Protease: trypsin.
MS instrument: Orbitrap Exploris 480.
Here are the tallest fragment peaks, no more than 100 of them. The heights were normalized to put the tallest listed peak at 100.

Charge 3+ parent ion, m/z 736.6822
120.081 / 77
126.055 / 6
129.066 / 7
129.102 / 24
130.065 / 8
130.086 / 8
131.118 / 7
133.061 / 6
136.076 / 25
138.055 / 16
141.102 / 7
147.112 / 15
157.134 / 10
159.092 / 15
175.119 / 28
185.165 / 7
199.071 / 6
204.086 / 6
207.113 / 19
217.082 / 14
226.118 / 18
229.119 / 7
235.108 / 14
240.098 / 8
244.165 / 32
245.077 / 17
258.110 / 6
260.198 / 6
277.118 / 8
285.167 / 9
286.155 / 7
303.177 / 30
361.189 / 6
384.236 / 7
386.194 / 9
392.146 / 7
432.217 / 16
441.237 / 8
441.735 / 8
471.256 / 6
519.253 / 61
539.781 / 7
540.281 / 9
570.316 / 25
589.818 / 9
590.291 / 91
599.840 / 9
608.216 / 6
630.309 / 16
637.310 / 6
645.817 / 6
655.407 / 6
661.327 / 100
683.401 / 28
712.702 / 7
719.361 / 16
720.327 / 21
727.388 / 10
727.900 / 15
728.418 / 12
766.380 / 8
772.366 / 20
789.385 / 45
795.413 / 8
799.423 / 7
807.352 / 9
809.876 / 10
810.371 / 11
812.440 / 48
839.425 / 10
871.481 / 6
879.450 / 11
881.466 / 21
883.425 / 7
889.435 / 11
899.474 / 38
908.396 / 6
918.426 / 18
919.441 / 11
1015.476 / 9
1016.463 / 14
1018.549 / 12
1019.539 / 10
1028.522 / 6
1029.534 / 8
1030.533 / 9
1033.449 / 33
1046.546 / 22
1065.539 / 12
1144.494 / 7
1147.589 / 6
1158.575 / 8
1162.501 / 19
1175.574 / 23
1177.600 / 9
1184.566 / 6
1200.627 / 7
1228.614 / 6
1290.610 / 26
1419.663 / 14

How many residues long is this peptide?
Peptide length = 18 residues.

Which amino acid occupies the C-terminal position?
The residue is arginine (R).

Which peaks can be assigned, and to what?
175.119 = y1, 303.177 = y2, 432.217 = y3, 519.253 = y4, 590.291 = y5, 661.327 = y6, 789.385 = y7, 918.426 = y8, 1033.449 = y9, 1162.501 = y10, 285.167 = b2, 384.236 = b3, 570.316 = b4, 683.401 = b5, 812.440 = b6, 899.474 = b7, 1046.546 = b8, 1175.574 = b9, 1290.610 = b10, 645.817 = b10++, 1419.663 = b11, 809.876 = b13++, 286.155 = y2-NH3, 772.366 = y7-NH3, 386.194 = y7-H2O++, 1144.494 = y10-H2O, 795.413 = b6-NH3, 881.466 = b7-H2O, 441.237 = b7-H2O++, 1028.522 = b8-H2O, 655.407 = a5, 871.481 = a7, 1018.549 = a8, 1147.589 = a9, 199.071 = internal ES-H2O, 207.113 = internal SF-CO, 217.082 = internal ES, 235.108 = internal SF, 240.098 = internal EQ-H2O, 245.077 = internal ED, 258.110 = internal EQ, 277.118 = internal FE, 392.146 = internal FED, 120.081 = imm(F), 159.092 = imm(W), 441.735 = b7-H2O++ isotope, 810.371 = b13++ isotope, 1029.534 = b8-H2O isotope, 1030.533 = b8-H2O 2nd isotope

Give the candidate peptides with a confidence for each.
QRVWLESFEDEQAASEQR
Confidence: 0.99

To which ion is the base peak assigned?
Identity of m/z 661.327: y6 - the last 6 residues (AASEQR), charge 1+.